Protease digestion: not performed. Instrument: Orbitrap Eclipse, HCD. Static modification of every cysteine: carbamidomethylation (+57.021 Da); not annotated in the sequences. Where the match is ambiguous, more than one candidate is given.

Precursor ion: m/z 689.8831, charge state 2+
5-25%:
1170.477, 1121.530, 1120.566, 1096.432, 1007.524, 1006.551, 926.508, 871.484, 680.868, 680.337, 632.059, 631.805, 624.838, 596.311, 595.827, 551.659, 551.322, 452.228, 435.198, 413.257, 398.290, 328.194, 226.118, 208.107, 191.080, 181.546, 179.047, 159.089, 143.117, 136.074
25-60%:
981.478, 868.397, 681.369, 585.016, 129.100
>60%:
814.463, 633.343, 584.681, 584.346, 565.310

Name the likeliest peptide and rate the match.
LKRLGMDGYRGI, firm

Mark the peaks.
565.310 (y5); 680.337 (y6); 868.397 (y8); 981.478 (y9); 633.343 (y11 2+); 398.290 (b3); 814.463 (b7); 871.484 (b8); 595.827 (b10 2+); 328.194 (y3-NH3); 1120.566 (y10-NH3); 681.369 (parent-NH3 2+); 136.074 (Y immonium)